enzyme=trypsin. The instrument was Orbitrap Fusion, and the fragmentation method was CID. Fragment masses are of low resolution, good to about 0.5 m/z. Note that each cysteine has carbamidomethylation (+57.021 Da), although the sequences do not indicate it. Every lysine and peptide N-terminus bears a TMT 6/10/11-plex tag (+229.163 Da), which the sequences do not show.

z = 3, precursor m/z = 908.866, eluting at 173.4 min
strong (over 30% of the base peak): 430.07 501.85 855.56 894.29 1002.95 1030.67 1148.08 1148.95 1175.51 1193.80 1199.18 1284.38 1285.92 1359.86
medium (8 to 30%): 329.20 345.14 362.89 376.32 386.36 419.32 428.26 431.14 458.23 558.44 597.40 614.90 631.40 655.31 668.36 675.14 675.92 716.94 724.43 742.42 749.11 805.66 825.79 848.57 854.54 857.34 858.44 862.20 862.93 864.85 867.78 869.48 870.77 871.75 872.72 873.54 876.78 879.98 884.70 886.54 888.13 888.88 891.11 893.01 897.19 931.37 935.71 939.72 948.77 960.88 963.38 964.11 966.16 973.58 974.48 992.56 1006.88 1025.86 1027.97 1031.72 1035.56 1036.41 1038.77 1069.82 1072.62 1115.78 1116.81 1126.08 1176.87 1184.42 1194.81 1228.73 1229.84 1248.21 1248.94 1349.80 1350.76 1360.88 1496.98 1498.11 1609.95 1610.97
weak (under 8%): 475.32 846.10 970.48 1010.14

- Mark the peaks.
  1199.18 = y19++; 430.07 = y5++ or b2+; 855.56 = b6+; 1148.08 = y18++; 1193.80 = y8+; 1175.51 = b19++; 1030.67 = y7+; 501.85 = b7++; 1349.80 = y10+; 805.66 = y12++; 724.43 = b5-H2O+; 749.11 = y11++; 858.44 = y5+; 376.32 = y1+; 1115.78 = b8+; 935.71 = y14++; 1350.76 = y10+ M+1; 742.42 = b5+; 1498.11 = y11+ M+1; 1194.81 = y8+ M+1; 1496.98 = y11+; 329.20 = b1+; 1228.73 = b9+; 1031.72 = y7+ M+1; 876.78 = b14++; 973.58 = y6+; 1609.95 = y12+; 1229.84 = b9+ M+1; 1035.56 = y16++; 631.40 = y3+; 1610.97 = y12+ M+1; 1038.77 = b17-H2O++; 862.20 = y13++; 1116.81 = b8+ M+1; 655.31 = b4+; 716.94 = b11++; 475.32 = y2+

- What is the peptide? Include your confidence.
  VTPQSLFILFGVYGDVQRVK
Match confidence: confident, 99%
Other contenders: n/a

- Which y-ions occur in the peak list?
  y1, y2, y3, y5, y6, y7, y8, y10, y11, y12, y13, y14, y16, y18 and y19.

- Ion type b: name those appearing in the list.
  b1, b4, b5, b6, b7, b8, b9, b11, b14 and b19.

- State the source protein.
  Polypyrimidine tract-binding protein 1 (PTBP1, P26599), residues 375 to 394.

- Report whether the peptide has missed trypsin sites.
  Yes, 1; the enzyme did not cut after R18.